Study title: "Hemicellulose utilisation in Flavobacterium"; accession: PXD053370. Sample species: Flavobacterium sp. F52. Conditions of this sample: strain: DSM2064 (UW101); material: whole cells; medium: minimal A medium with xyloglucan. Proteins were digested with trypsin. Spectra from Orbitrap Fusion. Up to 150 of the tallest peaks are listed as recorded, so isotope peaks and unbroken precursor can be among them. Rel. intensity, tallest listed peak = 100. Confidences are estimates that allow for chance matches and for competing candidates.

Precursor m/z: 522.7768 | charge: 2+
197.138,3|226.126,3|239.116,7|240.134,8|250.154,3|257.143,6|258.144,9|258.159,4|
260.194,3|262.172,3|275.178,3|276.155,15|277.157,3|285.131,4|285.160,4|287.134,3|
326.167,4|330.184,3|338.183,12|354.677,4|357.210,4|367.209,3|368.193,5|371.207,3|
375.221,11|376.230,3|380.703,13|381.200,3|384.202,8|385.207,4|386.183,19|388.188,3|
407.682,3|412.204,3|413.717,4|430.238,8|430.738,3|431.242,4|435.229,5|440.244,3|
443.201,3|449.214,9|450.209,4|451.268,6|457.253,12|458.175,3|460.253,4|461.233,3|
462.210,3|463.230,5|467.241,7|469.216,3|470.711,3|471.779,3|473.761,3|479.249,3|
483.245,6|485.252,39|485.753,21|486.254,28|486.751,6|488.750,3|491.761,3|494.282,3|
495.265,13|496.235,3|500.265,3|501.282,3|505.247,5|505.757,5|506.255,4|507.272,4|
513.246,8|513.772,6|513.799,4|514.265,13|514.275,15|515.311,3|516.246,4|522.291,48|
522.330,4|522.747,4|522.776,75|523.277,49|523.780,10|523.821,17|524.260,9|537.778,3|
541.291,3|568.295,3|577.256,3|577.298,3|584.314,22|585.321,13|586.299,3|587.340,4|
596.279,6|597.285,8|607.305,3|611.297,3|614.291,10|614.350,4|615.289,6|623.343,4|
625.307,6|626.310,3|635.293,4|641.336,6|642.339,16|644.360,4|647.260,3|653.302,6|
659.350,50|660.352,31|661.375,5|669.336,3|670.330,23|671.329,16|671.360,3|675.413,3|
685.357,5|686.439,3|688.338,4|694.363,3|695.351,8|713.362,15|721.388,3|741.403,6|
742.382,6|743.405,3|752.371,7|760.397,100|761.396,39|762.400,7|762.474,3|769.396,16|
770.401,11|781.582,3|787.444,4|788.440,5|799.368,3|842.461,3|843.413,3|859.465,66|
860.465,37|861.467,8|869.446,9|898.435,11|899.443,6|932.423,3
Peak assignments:
y6+: 760.40
precursor++: 522.78
y7+: 859.47
y5+: 659.35
precursor++ iso1: 523.28
int. VTHF: 485.25
y6+ iso1: 761.40
y7+ iso1: 860.47
y5+ iso1: 660.35
b6+: 670.33
int. THF: 386.18
a6+: 642.34
b7+: 769.40
b6+ iso1: 671.33
y2+: 276.16
precursor-NH3++: 514.27
y6++: 380.70
int. VTH: 338.18
b7+ iso1: 770.40
b8+: 898.44
y3+: 375.22
precursor++ iso2: 523.78
y2-H2O+: 258.14
int. HFV: 384.20
int. HFVE: 513.25
y7+ iso2: 861.47
y7++: 430.24
b7-NH3+: 752.37
y6+ iso2: 762.40
precursor-H2O++: 513.77
b6-NH3+: 653.30
y6-H2O+: 742.38
b8+ iso1: 899.44
a7+: 741.40
y5-H2O+: 641.34
b4-H2O+: 368.19
b5-H2O+: 505.25
b3+: 285.16
y3-H2O+: 357.21
int. HFV iso1: 385.21
y7++ iso1: 430.74
y5++: 330.18
y2+ iso1: 277.16
Call: GQVTHFVEK
Confidence: very high
PTMs: none
Error: -0.9 ppm
Share of listed intensity explained: 57%
Bonds covered: 6 of 8
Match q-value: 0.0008
Neutral mass: 1043.539 Da
Order not shown by the fragments: G1-Q2, H5-F6